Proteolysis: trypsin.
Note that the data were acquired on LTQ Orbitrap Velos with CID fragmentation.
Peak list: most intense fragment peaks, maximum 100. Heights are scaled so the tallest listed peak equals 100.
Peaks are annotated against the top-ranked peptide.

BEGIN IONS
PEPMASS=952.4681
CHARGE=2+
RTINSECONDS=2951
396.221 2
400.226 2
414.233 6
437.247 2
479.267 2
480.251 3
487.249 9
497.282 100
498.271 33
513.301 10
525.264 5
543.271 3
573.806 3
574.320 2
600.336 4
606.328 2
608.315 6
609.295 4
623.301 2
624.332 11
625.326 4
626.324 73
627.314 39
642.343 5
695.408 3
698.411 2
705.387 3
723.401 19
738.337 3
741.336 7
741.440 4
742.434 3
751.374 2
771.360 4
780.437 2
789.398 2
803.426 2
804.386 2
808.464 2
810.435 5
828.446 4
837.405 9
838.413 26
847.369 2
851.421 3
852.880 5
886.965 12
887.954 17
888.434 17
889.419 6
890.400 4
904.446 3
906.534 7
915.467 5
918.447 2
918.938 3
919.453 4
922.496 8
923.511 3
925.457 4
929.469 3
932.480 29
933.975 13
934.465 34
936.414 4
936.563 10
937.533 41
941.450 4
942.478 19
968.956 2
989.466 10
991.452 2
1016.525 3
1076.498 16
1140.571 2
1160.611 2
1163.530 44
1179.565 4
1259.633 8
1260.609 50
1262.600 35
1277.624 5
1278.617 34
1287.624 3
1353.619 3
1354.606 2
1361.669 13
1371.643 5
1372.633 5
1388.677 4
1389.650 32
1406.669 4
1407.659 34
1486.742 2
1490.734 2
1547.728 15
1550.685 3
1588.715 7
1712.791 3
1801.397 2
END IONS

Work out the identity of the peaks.
| m/z | ion |
|---|---|
| 400.226 | y3 +PQR |
| 497.282 | y4 +P |
| 626.324 | y5 +E |
| 989.466 | y8 +TFD |
| 1076.498 | y9 +S |
| 1163.530 | y10 +S |
| 1262.600 | y11 +V |
| 1361.669 | y12 +V |
| 1547.728 | y14 +GE |
| 838.413 | y15 2+ +K |
| 887.954 | y16 2+ +V |
| 414.233 | b4 |
| 543.271 | b5 +E |
| 642.343 | b6 +V |
| 828.446 | b8 +VS |
| 915.467 | b9 +S |
| 1016.525 | b10 +T |
| 1278.617 | b12 +FD |
| 1407.659 | b13 +E |
| 480.251 | y4-NH3 |
| 608.315 | y5-H2O |
| 609.295 | y5-NH3 |
| 396.221 | b4-H2O |
| 525.264 | b5-H2O |
| 624.332 | b6-H2O |
| 625.326 | b6-NH3 |
| 723.401 | b7-H2O |
| 810.435 | b8-H2O |
| 1260.609 | b12-H2O |
| 1389.650 | b13-H2O |
| 1712.791 | b16-NH3 |

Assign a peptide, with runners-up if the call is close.
Q(deam)VKGEVVSSTFDEPPQR (prob. 99%)

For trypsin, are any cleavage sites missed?
The chain stayed uncut after K3, which makes 1.

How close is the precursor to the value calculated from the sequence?
Theoretical m/z 952.4734; mass error -5.6 ppm.

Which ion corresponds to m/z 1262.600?
The ion y11 accounts for m/z 1262.600: the last 11 residues (VSSTFDEPPQR), charge 1+.